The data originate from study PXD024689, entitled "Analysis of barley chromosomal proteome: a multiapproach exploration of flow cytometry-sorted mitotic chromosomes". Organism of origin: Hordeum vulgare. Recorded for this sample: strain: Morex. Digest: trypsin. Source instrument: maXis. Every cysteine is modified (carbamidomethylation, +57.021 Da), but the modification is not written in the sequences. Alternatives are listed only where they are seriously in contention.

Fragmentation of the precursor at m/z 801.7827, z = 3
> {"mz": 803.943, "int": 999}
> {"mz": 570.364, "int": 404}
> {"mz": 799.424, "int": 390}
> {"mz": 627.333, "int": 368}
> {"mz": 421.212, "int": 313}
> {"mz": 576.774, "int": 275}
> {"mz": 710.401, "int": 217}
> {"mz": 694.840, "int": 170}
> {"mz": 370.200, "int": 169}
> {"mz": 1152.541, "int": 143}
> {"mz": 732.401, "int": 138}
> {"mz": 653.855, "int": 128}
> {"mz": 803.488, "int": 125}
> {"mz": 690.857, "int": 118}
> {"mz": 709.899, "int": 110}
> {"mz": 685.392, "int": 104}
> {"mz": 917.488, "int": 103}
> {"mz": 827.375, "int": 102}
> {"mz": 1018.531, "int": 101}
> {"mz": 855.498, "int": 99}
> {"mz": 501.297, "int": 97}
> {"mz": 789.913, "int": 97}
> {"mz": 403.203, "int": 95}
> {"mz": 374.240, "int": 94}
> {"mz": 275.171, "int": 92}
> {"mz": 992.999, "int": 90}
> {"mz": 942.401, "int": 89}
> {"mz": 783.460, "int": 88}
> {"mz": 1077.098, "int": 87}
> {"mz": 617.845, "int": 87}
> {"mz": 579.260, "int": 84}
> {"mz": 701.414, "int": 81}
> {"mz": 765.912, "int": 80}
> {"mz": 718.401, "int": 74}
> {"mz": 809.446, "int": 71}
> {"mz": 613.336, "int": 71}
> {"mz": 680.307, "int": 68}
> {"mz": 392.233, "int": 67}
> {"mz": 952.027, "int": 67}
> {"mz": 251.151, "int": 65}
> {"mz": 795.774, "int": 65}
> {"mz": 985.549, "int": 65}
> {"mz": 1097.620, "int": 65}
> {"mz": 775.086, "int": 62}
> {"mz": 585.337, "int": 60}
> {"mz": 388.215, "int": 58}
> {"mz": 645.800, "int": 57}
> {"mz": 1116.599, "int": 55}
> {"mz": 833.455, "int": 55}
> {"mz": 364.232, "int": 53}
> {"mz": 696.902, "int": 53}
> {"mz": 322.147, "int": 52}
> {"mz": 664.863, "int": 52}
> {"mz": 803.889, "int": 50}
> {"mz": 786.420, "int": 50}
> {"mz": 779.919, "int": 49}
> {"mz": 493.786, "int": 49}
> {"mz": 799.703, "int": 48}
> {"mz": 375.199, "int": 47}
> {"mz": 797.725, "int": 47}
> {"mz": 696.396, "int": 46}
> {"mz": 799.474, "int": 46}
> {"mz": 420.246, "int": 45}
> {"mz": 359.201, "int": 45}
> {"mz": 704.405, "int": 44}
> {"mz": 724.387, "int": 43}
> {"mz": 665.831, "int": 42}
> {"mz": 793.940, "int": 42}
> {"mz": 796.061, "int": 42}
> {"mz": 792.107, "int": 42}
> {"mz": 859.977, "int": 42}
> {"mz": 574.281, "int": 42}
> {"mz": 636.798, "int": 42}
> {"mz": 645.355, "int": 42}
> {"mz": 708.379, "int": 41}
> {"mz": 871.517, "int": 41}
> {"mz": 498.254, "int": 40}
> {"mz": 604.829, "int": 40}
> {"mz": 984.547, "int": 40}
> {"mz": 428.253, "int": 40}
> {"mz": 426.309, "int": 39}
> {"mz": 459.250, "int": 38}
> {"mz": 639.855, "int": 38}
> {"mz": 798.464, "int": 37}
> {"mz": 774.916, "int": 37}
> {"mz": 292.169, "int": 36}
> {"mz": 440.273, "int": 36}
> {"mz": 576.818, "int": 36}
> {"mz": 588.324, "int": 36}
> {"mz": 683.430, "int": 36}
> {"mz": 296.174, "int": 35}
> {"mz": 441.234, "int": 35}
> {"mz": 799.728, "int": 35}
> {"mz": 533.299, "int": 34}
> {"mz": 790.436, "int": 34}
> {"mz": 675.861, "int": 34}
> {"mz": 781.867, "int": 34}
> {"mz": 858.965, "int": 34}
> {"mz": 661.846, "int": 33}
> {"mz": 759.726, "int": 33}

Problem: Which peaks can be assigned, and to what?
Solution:
- b2, 251.151
- y3, 275.171
- b3-H2O, 370.200
- y4, 374.240
- b3, 388.215
- y9^2, 428.253
- b4, 501.297
- b10-NH3^2, 533.299
- y6, 570.364
- b11-NH3^2, 576.818
- b11^2, 585.337
- b5, 588.324
- y12^2, 617.845
- b12-NH3^2, 645.355
- b12^2, 653.855
- y7, 685.392
- b6, 701.414
- y14^2, 709.899
- b13^2, 710.401
- y21^3, 718.401
- b14-H2O^2, 765.912
- b14^2, 774.916
- precursor-H2O^3, 795.774
- y9, 855.498
- b16^2, 859.977
- b8, 871.517
- b17^2, 917.488
- y19^2, 952.027
- y10, 984.547
- b9, 985.549
- y21^2, 1077.098
- y11, 1097.620

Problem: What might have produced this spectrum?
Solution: HIHLSLVANPSHLEAVDPVVAGK
Confidence: 99%